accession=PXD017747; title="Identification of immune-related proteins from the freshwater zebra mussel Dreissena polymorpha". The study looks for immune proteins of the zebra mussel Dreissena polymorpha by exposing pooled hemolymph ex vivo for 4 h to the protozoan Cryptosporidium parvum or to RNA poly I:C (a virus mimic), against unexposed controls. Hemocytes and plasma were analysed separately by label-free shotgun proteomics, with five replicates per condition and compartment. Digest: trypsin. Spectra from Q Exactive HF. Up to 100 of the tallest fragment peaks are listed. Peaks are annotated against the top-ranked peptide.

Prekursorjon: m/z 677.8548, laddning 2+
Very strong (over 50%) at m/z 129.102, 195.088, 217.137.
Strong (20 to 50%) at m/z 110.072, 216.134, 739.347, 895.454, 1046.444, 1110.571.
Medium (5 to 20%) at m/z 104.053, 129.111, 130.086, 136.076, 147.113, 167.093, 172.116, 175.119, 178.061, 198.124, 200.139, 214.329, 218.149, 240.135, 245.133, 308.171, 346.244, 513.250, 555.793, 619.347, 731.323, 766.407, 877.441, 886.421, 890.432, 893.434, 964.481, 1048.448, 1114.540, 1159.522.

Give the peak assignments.
y1 +K = 147.113 | y2 +A = 218.149 | y3 +K = 346.244 | y6 +SAD = 619.347 | y7 +F = 766.407 | y8 +E = 895.454 | y10 +SK = 1110.571 | y10++ = 555.793 | b2 +ML = 245.133 | y1-H2O = 129.102 | y1-NH3 = 130.086 | y2-H2O = 200.139 | y8-H2O = 877.441 | a2 = 217.137 | imm M = 104.053

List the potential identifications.
MLSKEFSADKAK
Assignment confidence: 99%